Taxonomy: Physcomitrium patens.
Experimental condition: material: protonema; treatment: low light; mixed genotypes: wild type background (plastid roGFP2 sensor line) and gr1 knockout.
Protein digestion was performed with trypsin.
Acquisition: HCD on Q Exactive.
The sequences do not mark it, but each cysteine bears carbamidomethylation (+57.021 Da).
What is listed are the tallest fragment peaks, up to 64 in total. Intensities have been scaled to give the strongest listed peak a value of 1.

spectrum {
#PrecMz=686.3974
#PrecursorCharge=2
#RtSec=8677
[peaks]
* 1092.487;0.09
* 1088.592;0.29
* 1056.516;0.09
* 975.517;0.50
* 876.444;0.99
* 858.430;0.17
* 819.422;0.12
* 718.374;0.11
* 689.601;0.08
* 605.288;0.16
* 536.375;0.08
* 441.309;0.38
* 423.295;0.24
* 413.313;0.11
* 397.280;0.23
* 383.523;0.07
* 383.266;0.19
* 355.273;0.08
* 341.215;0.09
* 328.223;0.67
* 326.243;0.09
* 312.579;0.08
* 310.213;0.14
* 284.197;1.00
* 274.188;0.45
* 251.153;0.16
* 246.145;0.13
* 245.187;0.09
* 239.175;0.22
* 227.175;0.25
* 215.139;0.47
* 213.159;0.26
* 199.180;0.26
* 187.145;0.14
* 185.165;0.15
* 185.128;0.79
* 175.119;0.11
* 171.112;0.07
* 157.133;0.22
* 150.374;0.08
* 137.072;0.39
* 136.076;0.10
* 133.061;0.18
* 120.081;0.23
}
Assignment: IAVLVGTITDDVR (prob. 0.99)
Formula: C60H106N16O20
Precursor error: +2.4 ppm
Explained intensity: 59%
Backbone bonds with an ion: 9 of 12
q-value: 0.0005
Marked peaks: b3 at 284.20, y8 at 876.44, b2 at 185.13, y9 at 975.52, int. TI at 215.14, y2 at 274.19, y10 at 1088.59, int. VL at 213.16, b4 at 397.28, a2 at 157.13, int. AVLV at 383.27, y8-H2O at 858.43, y5 at 605.29, int. VL-CO at 185.17, int. TI-CO at 187.15, y7 at 819.42, y6 at 718.37, y1 at 175.12, int. AV at 171.11